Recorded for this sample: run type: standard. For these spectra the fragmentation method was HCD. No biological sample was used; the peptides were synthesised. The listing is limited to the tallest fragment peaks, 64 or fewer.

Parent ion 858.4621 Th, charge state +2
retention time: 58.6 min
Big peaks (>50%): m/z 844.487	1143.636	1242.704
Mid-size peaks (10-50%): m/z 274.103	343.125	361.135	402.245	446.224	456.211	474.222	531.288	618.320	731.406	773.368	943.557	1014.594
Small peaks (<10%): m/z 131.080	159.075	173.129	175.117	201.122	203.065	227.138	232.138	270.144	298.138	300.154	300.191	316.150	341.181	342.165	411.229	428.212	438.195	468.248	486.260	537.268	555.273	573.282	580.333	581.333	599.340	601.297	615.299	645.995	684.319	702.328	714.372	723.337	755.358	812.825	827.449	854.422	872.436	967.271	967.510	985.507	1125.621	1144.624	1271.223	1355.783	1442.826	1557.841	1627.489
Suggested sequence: SADSLVEAVLISEGLGR (confident, 99%)
Mods: none
Elemental formula: C73H126N20O27
Calculated mass: 1714.9101 Da
Precursor mass error: -0.3 ppm
Explained intensity: 89%
Bonds covered: 14 of 16
Precursor neutral mass: 1714.910 Da
Residues the ladder does not order: S1-A2, G14-L15
Interpreted peaks:
a(2)	131.08
b(2)	159.08
internal SL-CO	173.13
y(1)	175.12
internal SL	201.12
internal DS	203.07
y(2)	232.14
b(3)	274.10
internal DSL-H2O	298.14
internal VEA	300.15
internal SLV	300.19
internal DSL	316.15
b(4)-H2O	343.13
b(4)	361.14
y(4)	402.25
a(5)	446.22
b(5)-H2O	456.21
b(5)	474.22
y(5)	531.29
b(6)-H2O	555.27
b(6)	573.28
y(6)-NH3	601.30
y(6)	618.32
b(7)-H2O	684.32
b(7)	702.33
y(7)-NH3	714.37
y(7)	731.41
b(8)-H2O	755.36
b(8)	773.37
y(8)-NH3	827.45
y(8)	844.49
b(9)-H2O	854.42
b(9)	872.44
y(9)	943.56
b(10)-H2O	967.51
b(10)	985.51
y(10)	1014.59
y(11)-H2O	1125.62
y(11)	1143.64
y(12)	1242.70
y(13)	1355.78
y(14)	1442.83
y(15)	1557.84